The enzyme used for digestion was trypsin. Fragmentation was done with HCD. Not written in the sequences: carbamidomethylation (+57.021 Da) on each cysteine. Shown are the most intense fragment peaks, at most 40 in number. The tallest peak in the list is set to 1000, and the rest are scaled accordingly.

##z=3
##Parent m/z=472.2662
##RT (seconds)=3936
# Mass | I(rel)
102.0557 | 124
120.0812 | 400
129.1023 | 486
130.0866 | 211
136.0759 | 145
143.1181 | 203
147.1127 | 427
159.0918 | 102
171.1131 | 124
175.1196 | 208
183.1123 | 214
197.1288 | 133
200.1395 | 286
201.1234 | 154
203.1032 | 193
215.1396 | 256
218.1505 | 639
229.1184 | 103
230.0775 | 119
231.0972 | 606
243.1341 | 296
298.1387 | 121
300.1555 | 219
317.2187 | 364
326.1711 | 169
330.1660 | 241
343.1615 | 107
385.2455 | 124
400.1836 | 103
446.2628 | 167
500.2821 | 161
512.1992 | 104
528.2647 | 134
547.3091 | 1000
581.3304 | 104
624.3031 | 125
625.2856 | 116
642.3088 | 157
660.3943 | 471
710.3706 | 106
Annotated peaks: imm(E) 102.0557, y1-H2O 129.1023, y1-NH3 130.0866, internal GL-CO 143.1181, y1 147.1127, internal GL 171.1131, y2-H2O 200.1395, y2-NH3 201.1234, internal TE-CO 203.1032, a2 215.1396, y2 218.1505, internal LD 229.1184, internal DN 230.0775, internal TE 231.0972, b2 243.1341, b3 300.1555, y3 317.2187, internal TEV 330.1660, internal LDN 343.1615, internal GLDN 400.1836, y4 446.2628, b5 528.2647, y5 547.3091, b6-H2O 624.3031, b6-NH3 625.2856, b6 642.3088, y6 660.3943
Candidate sequences:
  IEGLDNLITEVAK, 99%
Modified residues: none | Monoisotopic mass: 1413.7715 Da | Share of listed intensity explained: 78% | Bonds covered: 10 of 12 | Precursor neutral mass: 1413.777 Da